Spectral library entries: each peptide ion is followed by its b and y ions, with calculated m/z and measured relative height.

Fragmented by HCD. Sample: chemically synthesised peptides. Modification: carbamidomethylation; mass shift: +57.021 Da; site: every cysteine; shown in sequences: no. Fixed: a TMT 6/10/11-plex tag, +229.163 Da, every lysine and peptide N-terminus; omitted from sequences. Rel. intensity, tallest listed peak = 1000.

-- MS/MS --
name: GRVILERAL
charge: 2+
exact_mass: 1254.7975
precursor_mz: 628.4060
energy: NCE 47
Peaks
132.102: 697 = y1
203.139: 424 = y2
287.192: 303 = b1
328.226: 364 = b4(2+)
359.240: 1000 = y3
384.768: 273 = b5(2+)
443.293: 576 = b2
449.290: 758 = b6(2+)
485.314: 91 = y8(2+)
488.283: 212 = y4
527.340: 394 = b7(2+)
542.361: 364 = b3
562.859: 121 = b8(2+)
601.367: 576 = y5
655.445: 273 = b4
714.451: 455 = y6
768.529: 273 = b5
813.519: 485 = y7
897.572: 909 = b6
1053.673: 91 = b7

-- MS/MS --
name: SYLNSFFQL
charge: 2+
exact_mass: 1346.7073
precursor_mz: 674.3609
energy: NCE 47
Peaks
132.102: 140 = y1
260.160: 30 = y2
317.202: 550 = b1
480.266: 1000 = b2
593.350: 690 = b3
707.393: 770 = b4
794.425: 330 = b5
941.493: 20 = b6

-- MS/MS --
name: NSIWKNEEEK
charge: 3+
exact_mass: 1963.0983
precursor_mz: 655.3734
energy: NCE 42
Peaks
344.213: 580 = b1
376.276: 640 = y1
431.245: 1000 = b2
505.318: 320 = y2
544.329: 760 = b3
601.358: 130 = b6(2+)
617.856: 150 = y6(2+)
634.361: 270 = y3
665.880: 100 = b7(2+)
710.895: 140 = y7(2+)
730.409: 340 = b4
763.404: 150 = y4
767.438: 60 = y8(2+)
794.922: 80 = b9(2+)
810.953: 80 = y9(2+)
877.446: 300 = y5
1234.704: 50 = y6

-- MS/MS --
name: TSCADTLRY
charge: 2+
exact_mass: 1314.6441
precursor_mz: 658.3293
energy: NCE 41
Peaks
182.081: 30 = y1
331.218: 130 = b1
338.182: 60 = y2
418.250: 100 = b2
451.266: 60 = y3
552.314: 510 = y4
567.792: 40 = b8(2+)
578.281: 250 = b3
649.318: 180 = b4
667.341: 50 = y5
738.378: 50 = y6
764.345: 1000 = b5
865.392: 290 = b6
898.409: 40 = y7
978.476: 100 = b7
985.441: 90 = y8

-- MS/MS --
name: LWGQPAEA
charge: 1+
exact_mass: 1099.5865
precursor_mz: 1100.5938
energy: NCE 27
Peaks
343.254: 140 = b1
387.187: 100 = y4
515.246: 10 = y5
529.334: 190 = b2
586.355: 120 = b3
714.414: 1000 = b4
758.347: 80 = y7
811.466: 20 = b5
882.503: 110 = b6
1011.546: 280 = b7

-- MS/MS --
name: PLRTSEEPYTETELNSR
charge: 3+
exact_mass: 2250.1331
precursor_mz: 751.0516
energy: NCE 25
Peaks
175.119: 90 = y1
457.269: 200 = b6(2+)
489.278: 210 = y4
521.790: 1000 = b7(2+)
570.317: 140 = b8(2+)
605.291: 240 = y10(2+)
618.321: 80 = y5
651.848: 200 = b9(2+)
702.372: 130 = b10(2+)
719.368: 290 = y6
766.893: 210 = b11(2+)
817.417: 140 = b12(2+)
848.411: 120 = y7
881.938: 350 = b13(2+)
938.481: 90 = b14(2+)
949.458: 260 = y8
995.502: 60 = b15(2+)
1039.018: 90 = b16(2+)
1042.573: 140 = b7
1112.522: 80 = y9
1209.575: 540 = y10
1338.617: 110 = y11

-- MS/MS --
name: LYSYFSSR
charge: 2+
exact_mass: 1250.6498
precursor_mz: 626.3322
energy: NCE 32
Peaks
175.119: 750 = y1
262.151: 100 = y2
343.254: 750 = b1
349.183: 90 = y3
496.251: 130 = y4
506.318: 350 = b2
593.350: 620 = b3
659.315: 140 = y5
746.347: 410 = y6
756.413: 1000 = b4
903.481: 580 = b5
909.410: 970 = y7
990.513: 370 = b6
1077.545: 310 = b7

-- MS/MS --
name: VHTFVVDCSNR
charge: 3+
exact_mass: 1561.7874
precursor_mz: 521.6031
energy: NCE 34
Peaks
175.119: 160 = y1
233.652: 300 = b2(2+)
284.176: 710 = b3(2+)
289.162: 30 = y2
326.129: 10 = y5(2+)
329.239: 230 = b1
357.710: 520 = b4(2+)
375.664: 20 = y6(2+)
376.194: 110 = y3
407.245: 180 = b5(2+)
466.298: 500 = b2
514.292: 20 = b7(2+)
536.225: 680 = y4
567.345: 410 = b3
651.252: 840 = y5
714.414: 210 = b4
750.320: 1000 = y6
813.482: 80 = b5
849.388: 480 = y7
996.457: 120 = y8

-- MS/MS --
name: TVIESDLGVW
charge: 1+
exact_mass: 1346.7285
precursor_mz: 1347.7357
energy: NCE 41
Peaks
331.218: 1000 = b1
430.286: 800 = b2
543.370: 270 = b3
672.413: 280 = b4
759.445: 60 = b5
874.472: 520 = b6
987.556: 60 = b7
1044.578: 40 = b8